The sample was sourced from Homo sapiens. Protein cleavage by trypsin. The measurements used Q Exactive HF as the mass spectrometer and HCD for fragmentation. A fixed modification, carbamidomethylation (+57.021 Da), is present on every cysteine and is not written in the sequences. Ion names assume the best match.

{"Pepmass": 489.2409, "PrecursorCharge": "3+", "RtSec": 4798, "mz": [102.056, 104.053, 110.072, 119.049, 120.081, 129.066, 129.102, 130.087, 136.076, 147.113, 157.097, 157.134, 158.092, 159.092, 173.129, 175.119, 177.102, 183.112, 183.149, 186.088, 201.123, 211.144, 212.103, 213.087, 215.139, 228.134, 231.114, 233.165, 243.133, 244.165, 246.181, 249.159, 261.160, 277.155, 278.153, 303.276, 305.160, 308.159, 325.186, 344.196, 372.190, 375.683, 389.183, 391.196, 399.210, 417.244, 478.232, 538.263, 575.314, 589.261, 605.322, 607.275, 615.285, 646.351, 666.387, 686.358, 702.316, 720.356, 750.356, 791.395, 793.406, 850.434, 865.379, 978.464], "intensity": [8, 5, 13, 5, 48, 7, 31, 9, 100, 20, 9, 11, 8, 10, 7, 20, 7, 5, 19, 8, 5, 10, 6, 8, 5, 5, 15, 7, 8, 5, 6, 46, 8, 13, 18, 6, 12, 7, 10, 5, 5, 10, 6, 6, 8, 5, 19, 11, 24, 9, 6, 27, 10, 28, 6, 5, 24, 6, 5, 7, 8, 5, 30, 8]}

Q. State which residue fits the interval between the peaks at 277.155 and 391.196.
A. The spacing comes out at 114.041. That corresponds to asparagine (N), residue mass 114.043.

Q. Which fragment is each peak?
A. 175.119 y1 | 399.210 y3 | 615.285 y5 | 702.316 y6 | 865.379 y7 | 978.464 y8 | 538.263 y9++ | 277.155 b2 | 391.196 b3 | 158.092 y1-NH3 | 249.159 a2 | 325.186 LNP internal | 102.056 imm(E) | 110.072 imm(H) | 136.076 imm(Y)

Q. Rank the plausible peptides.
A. YLNPLYSSESHR
Match probability: 0.99
Likely also present: AGGFASALER/2 at m/z 489.76, with 129.066 b2 | 186.088 b3 | 417.244 y3 | 575.314 y5 | 646.351 y6